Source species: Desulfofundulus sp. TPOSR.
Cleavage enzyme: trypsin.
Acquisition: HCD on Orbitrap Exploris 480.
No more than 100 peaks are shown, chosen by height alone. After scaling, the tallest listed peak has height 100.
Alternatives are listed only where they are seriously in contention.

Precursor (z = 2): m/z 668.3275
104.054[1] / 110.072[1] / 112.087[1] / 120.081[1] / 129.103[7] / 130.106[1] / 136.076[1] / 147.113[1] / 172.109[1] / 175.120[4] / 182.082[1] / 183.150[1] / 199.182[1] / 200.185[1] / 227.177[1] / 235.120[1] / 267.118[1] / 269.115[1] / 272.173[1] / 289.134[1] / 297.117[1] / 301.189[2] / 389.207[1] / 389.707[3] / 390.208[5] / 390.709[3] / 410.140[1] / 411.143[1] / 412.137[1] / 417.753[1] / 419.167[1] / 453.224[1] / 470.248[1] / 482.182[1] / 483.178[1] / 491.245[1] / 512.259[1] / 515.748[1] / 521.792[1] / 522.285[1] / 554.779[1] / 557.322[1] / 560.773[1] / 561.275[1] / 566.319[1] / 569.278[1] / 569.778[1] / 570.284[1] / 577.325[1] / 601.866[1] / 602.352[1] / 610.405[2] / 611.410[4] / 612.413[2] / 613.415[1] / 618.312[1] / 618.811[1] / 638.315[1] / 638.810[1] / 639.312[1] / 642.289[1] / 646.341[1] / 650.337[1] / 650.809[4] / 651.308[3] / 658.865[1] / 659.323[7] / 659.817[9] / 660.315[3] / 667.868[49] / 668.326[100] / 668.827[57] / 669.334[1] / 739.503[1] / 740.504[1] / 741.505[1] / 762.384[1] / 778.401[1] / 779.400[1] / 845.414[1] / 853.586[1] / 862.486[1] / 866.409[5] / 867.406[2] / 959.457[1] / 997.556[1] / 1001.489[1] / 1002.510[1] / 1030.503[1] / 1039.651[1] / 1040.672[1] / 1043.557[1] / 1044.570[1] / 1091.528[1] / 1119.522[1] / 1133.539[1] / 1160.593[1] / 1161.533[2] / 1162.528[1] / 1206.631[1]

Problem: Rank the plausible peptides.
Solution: QANRPMFNAMR
Conf.: 0.99

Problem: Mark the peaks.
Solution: prec 2+ = 668.33, prec 2+ isotope = 668.83, prec-NH3 2+ = 659.82, prec-H2O 2+ = 659.32, y7 = 866.41, y1 = 175.12, prec-NH3 2+ isotope = 660.32, b10 = 1161.53, y7 isotope = 867.41, prec 2+ 2nd isotope = 669.33, y9-NH3 = 1119.52, a10 = 1133.54, b9 = 1030.50, b4 = 470.25, y5 = 638.32, Imm-M = 104.05, y2-NH3 = 289.13, b10 isotope = 1162.53, b8 = 959.46, y5 isotope = 639.31, y4 = 491.25, b7 = 845.41, a2 = 172.11, Imm-F = 120.08, Imm-R-NH3 = 112.09, b9 2+ = 515.75, b4-NH3 = 453.22, b3-NH3 = 297.12

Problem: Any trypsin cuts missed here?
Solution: None were missed.

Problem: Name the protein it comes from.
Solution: Ketol-acid reductoisomerase (NADP(+)) (ilvC, A0A6N7IMV0, Desulfofundulus thermobenzoicus), residues 296 to 306.

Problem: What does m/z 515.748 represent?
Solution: m/z 515.748, ion b9 2+, the first 9 residues (QANRPMFNA), charge 2+.

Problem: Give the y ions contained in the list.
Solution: y1, y4, y5 and y7.